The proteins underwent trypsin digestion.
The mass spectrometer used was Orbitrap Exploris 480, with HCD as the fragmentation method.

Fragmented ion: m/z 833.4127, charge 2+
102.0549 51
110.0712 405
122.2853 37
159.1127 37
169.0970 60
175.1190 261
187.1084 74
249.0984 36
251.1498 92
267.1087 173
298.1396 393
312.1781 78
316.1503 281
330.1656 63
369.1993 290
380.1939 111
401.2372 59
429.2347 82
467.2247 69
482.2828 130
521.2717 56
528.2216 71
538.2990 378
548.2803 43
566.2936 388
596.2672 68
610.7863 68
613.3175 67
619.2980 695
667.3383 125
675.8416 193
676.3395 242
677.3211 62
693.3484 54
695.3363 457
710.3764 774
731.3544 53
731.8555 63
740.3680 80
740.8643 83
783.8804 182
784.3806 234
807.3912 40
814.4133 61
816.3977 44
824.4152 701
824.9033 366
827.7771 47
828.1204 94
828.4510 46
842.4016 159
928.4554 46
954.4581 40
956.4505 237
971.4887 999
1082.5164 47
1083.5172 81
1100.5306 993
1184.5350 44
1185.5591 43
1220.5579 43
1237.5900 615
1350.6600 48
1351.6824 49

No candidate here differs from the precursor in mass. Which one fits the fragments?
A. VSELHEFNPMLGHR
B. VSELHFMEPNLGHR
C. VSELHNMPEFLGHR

Option A: VSELHEFNPMLGHR. Matched b and y ions per candidate: 21 for A, 16 for B and 16 for C.

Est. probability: 99%
Peaks accounted for: 102.0549 E immonium, 110.0712 H immonium, 159.1127 a2, 169.0970 b2-H2O, 175.1190 y1, 187.1084 b2, 249.0984 HE-H2O internal, 251.1498 LH internal, 267.1087 HE internal, 298.1396 b3-H2O, 312.1781 y2, 316.1503 b3, 330.1656 SEL internal, 369.1993 y3, 380.1939 ELH internal, 401.2372 a4, 429.2347 b4, 467.2247 SELH internal, 482.2828 y4, 528.2216 HEFN internal, 538.2990 a5, 548.2803 b5-H2O, 566.2936 b5, 610.7863 y10-NH3²⁺, 619.2980 y10²⁺, 667.3383 a6, 675.8416 y11²⁺, 676.3395 y11²⁺ iso1, 677.3211 b6-H2O, 693.3484 y6-NH3, 695.3363 b6, 710.3764 y6, 731.3544 y12-H2O²⁺, 731.8555 y12-NH3²⁺, 740.3680 y12²⁺, 740.8643 y12²⁺ iso1, 783.8804 y13²⁺, 784.3806 y13²⁺ iso1, 807.3912 y7-NH3, 814.4133 a7, 824.4152 y7, 824.9033 precursor-NH3²⁺, 842.4016 b7, 928.4554 a8, 954.4581 y8-NH3, 956.4505 b8, 971.4887 y8, 1082.5164 y9-H2O, 1100.5306 y9, 1184.5350 b10, 1220.5579 y10-NH3, 1237.5900 y10